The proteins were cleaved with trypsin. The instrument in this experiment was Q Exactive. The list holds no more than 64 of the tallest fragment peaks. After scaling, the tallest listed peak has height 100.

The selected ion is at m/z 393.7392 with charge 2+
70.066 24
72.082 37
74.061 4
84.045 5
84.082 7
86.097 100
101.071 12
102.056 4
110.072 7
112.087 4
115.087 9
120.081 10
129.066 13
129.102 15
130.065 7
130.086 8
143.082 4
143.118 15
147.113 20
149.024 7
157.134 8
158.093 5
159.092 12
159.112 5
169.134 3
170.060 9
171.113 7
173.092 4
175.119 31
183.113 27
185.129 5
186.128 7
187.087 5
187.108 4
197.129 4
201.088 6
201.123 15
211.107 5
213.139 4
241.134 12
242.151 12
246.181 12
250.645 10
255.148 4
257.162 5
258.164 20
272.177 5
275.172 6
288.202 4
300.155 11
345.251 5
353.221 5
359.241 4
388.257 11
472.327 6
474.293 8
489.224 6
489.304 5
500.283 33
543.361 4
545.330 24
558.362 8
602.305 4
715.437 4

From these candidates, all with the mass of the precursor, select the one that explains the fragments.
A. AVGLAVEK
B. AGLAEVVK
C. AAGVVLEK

B, namely AGLAEVVK. b and y ions matched: 3 for A, 8 for B and 3 for C.

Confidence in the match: 0.99
Peak labels: Imm-V at 72.082, Imm-E-18 at 84.045, Imm-K-17 at 84.082, Imm-L/I at 86.097, a2 at 101.071, Imm-E at 102.056, b2 at 129.066, y1-18 at 129.102, y1-17 at 130.086, y1 at 147.113, b3 at 242.151, y2 at 246.181, internal AEV at 300.155, y3 at 345.251, y4 at 474.293, y5 at 545.330, y7 at 715.437